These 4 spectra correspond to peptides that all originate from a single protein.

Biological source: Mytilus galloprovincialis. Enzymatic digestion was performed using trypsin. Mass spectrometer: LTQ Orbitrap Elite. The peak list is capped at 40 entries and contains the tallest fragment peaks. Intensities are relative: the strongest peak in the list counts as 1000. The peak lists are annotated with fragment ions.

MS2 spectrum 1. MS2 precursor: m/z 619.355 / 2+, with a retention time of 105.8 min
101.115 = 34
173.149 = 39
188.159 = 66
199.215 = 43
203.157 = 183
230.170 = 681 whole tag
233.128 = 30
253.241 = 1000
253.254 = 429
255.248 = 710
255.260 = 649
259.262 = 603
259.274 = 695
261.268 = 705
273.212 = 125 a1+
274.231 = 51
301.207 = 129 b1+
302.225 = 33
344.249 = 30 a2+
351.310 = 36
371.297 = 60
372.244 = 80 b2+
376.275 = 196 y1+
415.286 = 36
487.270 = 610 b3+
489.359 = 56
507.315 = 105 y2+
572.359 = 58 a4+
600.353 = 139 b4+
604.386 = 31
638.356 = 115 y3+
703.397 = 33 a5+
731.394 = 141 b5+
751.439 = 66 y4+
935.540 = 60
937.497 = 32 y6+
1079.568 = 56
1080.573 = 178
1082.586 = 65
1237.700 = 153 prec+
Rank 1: [+229.1629]-AADIMMK[+229.1629], probability 0.99

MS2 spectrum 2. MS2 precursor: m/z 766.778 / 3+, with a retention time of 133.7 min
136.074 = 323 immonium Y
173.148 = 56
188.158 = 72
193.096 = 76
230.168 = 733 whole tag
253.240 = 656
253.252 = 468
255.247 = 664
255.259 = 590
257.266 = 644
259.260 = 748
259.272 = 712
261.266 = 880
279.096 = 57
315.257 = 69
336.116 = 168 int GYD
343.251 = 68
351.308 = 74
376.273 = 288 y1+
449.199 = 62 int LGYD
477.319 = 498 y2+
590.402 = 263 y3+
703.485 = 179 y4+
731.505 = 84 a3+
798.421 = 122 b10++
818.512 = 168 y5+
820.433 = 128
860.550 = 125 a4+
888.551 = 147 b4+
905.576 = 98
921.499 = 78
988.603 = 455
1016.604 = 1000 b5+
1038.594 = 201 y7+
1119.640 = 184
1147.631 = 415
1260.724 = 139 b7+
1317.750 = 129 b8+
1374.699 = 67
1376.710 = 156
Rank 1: [+229.1629]-K[+229.1629]TAEQMLGYDLITK[+229.1629], probability 0.99

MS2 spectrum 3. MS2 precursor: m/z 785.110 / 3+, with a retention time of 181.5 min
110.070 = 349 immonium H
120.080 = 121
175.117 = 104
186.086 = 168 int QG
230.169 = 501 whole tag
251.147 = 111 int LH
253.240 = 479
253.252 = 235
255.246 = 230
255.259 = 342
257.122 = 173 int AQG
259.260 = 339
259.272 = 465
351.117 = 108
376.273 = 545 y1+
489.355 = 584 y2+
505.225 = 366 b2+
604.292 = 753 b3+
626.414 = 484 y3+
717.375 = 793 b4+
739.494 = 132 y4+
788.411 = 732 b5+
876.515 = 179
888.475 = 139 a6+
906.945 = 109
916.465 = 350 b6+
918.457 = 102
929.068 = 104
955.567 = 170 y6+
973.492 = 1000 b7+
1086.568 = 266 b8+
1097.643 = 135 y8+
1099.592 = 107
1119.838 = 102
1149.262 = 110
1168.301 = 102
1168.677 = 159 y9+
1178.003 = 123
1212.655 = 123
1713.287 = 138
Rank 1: [+229.1629]-C[+57.0215]DVIAQGIVAAASELHLK[+229.1629], probability 0.99

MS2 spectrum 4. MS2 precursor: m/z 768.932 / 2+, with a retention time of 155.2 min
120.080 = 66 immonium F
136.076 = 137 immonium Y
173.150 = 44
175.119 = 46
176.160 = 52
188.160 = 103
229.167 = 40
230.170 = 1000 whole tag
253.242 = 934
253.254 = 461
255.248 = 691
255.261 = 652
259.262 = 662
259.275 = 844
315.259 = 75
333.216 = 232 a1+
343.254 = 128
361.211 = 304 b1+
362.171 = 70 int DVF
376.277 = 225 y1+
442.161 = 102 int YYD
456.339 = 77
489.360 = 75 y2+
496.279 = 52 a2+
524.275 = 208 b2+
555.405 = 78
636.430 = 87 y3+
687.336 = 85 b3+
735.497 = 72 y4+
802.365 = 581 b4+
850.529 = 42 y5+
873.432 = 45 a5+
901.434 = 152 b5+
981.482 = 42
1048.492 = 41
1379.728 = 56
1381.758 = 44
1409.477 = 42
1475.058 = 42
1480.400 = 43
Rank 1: [+229.1629]-MYYDVFLK[+229.1629], probability 0.99

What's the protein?
Succinate--CoA ligase [ADP-forming] subunit beta, mitochondrial (MGAL_10B061959, A0A8B6DSZ3).

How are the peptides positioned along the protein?
KTAEQMLGYDLITK (139-152), AADIMMK (244-250), MYYDVFLK (251-258), CDVIAQGIVAAASELHLK (404-421).

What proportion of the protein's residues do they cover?
47 of 483 residues; coverage 10%.